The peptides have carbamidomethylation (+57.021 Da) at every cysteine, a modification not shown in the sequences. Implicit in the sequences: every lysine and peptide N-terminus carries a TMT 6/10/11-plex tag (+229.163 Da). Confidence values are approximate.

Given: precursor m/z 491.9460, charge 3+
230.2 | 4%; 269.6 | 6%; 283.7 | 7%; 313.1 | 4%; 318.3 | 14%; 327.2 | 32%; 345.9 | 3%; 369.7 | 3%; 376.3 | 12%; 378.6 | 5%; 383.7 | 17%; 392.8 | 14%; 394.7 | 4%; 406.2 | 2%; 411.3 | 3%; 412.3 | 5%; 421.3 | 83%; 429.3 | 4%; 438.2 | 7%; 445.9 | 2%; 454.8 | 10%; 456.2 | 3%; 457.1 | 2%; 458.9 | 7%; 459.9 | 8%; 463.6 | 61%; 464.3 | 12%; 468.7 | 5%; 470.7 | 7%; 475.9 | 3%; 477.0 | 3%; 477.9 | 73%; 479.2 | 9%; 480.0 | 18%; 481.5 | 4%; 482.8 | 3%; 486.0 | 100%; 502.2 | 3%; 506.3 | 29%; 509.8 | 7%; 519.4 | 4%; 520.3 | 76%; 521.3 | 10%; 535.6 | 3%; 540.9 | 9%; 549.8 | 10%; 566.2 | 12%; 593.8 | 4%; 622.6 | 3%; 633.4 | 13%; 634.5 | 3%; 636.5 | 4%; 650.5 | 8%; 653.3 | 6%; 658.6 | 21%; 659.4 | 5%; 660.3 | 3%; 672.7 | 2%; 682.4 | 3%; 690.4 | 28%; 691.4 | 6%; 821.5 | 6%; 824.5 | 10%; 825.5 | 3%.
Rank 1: QAHSMGLGSK (almost certain)
Mods: only the fixed ones
Monoisotopic mass: 1472.8175 Da
Precursor error: -0.9 ppm
Protein match: Pyruvate carboxylase, mitochondrial (Pc, P52873)
Organism: Rattus norvegicus
Observed mass: 1472.816 Da
Specificity: one end was not made by the enzyme
Residues the ladder does not order: Q1-A2
What each peak is:
327.2 → b(4)++
376.3 → y(1)
383.7 → b(5)-H2O++
392.8 → b(5)++
421.3 → b(6)++
429.3 → b(2)
454.8 → y(7)++
477.9 → b(7)++
486.0 → parent-H2O+++
502.2 → y(3)-H2O
506.3 → b(8)++
520.3 → y(3)
521.3 → y(3) M+1
540.9 → b(9)-H2O++
549.8 → b(9)++ or y(9)-H2O++
566.2 → b(3)
633.4 → y(4)
634.5 → y(4) M+1
653.3 → b(4)
690.4 → y(5)
691.4 → y(5) M+1
821.5 → y(6)

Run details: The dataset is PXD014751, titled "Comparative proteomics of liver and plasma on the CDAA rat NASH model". Species: Rattus norvegicus. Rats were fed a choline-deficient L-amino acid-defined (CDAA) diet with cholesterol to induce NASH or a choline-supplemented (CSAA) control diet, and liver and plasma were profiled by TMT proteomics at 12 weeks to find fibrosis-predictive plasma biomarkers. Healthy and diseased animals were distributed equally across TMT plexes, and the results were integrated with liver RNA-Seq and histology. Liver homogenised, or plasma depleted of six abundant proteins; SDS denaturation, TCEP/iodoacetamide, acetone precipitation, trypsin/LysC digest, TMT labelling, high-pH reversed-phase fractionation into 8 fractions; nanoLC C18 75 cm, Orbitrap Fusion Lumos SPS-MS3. Conditions of this sample: strain: Han Wistar (RjHan:WI); time: 12 weeks on diet; diet: CDAA and CSAA animals mixed in one TMT plex. The proteins underwent trypsin digestion. Spectra from Orbitrap Fusion Lumos, fragmentation method CID. Fragment m/z values are accurate only to about 0.5.